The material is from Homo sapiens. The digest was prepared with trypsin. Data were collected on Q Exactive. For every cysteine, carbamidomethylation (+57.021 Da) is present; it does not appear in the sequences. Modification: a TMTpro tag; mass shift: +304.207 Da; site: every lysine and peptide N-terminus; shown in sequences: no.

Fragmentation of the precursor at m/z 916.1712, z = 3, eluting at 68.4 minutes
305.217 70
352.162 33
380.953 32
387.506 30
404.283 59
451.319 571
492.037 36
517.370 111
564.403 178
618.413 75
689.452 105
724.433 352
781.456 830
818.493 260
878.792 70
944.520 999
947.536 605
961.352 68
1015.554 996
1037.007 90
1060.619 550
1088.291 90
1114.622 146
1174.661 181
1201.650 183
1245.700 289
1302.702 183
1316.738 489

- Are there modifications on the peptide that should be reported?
  No, none to report.

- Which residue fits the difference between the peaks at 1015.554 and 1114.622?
  It works out to 99.068, which fits valine (V) (residue mass 99.068).

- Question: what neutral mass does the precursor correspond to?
  The neutral mass is 2745.492 Da, from (m/z − 1.00728) × 3.

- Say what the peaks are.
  {"y(1) +K": 451.319, "y(2) +I": 564.403, "y(3) +C": 724.433, "y(4) +G": 781.456, "y(5) +Y": 944.520, "y(6) +A": 1015.554, "y(7) +V": 1114.622, "y(8) +S": 1201.650, "y(9) +T": 1302.702, "b(1) +V": 404.283, "b(2) +L": 517.370, "b(3) +T": 618.413, "b(4) +A": 689.452, "b(5) +E": 818.493, "b(6) +E": 947.536, "b(7) +L": 1060.619, "b(8) +N": 1174.661, "b(9) +A": 1245.700, "b(10) +A": 1316.738}

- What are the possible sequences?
  VLTAEELNAAQTSVAYGCIK - very high

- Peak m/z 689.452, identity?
  m/z 689.452 is assigned as b(4), that is, the first 4 residues (VLTA), charge 1+.

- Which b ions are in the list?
  b1, b2, b3, b4, b5, b6, b7, b8, b9 and b10.